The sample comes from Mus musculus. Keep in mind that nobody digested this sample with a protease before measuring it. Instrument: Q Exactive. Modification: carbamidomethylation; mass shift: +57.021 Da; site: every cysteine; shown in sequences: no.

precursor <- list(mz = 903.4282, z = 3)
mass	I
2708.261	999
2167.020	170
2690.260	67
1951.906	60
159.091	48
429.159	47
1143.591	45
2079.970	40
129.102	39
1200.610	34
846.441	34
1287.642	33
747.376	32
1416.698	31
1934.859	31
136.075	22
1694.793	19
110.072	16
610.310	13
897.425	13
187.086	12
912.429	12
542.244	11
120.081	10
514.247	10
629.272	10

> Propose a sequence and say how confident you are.
(pyro)-QMWISKQEYDESGPSIVHRKCF, probability 99%

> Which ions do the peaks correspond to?
110.072 [immonium H] | 120.081 [immonium F] | 136.075 [immonium Y] | 159.091 [immonium W] | 429.159 [b3] | 514.247 [a4] | 542.244 [b4] | 610.310 [y4] | 629.272 [b5] | 747.376 [y5] | 846.441 [y6] | 897.425 [prec-18^3] | 912.429 [y15^2] | 1143.591 [y9] | 1200.610 [y10] | 1287.642 [y11] | 1416.698 [y12] | 1694.793 [y14] | 1934.859 [y16-17] | 1951.906 [y16] | 2079.970 [y17] | 2167.020 [y18] | 2708.261 [prec]

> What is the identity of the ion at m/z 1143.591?
Peak at m/z 1143.591, assigned y9: the last 9 residues (PSIVHRKCF), charge 1+.

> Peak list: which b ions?
b3, b4 and b5.